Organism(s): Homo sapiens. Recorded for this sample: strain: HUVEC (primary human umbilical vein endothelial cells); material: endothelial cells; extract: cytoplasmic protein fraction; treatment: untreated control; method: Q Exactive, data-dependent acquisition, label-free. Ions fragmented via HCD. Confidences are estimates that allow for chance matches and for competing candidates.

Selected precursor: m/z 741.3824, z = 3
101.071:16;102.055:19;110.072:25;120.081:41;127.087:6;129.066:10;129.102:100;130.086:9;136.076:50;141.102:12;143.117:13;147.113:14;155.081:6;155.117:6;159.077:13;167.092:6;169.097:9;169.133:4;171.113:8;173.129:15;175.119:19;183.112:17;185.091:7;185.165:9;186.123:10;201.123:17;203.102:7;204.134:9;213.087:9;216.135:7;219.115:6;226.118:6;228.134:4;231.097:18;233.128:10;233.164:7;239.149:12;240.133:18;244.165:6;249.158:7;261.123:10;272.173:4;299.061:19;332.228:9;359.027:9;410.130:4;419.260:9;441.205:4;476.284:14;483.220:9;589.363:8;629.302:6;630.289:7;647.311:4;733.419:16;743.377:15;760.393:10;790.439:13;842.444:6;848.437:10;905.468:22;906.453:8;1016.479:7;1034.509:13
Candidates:
1) QKGADFLVTEVEN[Deamidated]GGSLGSKKG, very strong, 99%
Modifications: deamidation on N13 | Elemental formula: C95H156N26O35 | Monoisotopic mass: 2221.1226 Da | Error: +1.2 ppm | Backbone bonds with an ion: 11 of 21 | Protein's organism: Homo sapiens | Measured neutral mass: 2221.125 Da | Residues whose order the peaks leave open: Q1-F6, V8-V11, G15-S16, K21-G22
What each peak is:
101.071:16 a1;102.055:19 E immonium;110.072:25 none;120.081:41 b2-H2O 2+;127.087:6 none;129.066:10 none;129.102:100 none;130.086:9 none;136.076:50 none;141.102:12 none;143.117:13 none;147.113:14 none;155.081:6 none;155.117:6 none;159.077:13 none;167.092:6 none;169.097:9 none;169.133:4 none;171.113:8 none;173.129:15 none;175.119:19 none;183.112:17 none;185.091:7 none;185.165:9 none;186.123:10 y2-H2O;201.123:17 none;203.102:7 none;204.134:9 y2;213.087:9 none;216.135:7 none;219.115:6 none;226.118:6 none;228.134:4 none;231.097:18 none;233.128:10 none;233.164:7 none;239.149:12 b2-H2O;240.133:18 b2-NH3;244.165:6 none;249.158:7 none;261.123:10 none;272.173:4 none;299.061:19 none;332.228:9 y3;359.027:9 none;410.130:4 none;419.260:9 y4;441.205:4 none;476.284:14 y5;483.220:9 b5-NH3;589.363:8 y6;629.302:6 b6-H2O;630.289:7 b6-NH3;647.311:4 b6;733.419:16 y8;743.377:15 b7-NH3;760.393:10 b7;790.439:13 y9;842.444:6 b8-NH3;848.437:10 none;905.468:22 y10;906.453:8 none;1016.479:7 none;1034.509:13 y11